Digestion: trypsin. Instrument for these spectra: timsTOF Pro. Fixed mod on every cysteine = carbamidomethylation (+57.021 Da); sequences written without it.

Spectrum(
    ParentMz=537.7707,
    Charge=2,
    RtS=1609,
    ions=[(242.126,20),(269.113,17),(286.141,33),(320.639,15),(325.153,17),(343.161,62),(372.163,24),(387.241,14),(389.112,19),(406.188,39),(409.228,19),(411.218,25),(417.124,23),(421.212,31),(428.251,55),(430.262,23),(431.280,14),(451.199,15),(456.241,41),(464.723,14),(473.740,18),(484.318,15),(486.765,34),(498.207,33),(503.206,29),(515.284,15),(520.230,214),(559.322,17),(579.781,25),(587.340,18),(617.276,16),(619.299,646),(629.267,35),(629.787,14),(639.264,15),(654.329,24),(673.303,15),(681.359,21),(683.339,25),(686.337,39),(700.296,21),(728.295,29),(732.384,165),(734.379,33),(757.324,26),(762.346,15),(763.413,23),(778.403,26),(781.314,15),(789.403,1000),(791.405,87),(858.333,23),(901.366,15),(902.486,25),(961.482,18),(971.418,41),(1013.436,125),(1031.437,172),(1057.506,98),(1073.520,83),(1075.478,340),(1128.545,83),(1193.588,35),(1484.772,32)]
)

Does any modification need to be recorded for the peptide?
The answer is no.

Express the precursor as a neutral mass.
1073.527 Da [(m/z − 1.00728) × 2].

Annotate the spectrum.
406.188 y3 +CAR; 520.230 y4 +N; 619.299 y5 +V; 732.384 y6 +I; 789.403 y7 +G; 902.486 y8 +I; 286.141 b3 +DGI; 343.161 b4 +G; 456.241 b5 +I; 503.206 y4-NH3; 325.153 b4-H2O; 428.251 a5

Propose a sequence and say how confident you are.
- DGIGIVNCAR, high, 99%

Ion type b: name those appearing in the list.
b3, b4 and b5.

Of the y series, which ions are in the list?
y3, y4, y5, y6, y7 and y8.

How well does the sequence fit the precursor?
The m/z should be 537.7717 in theory, so the error is -1.8 ppm.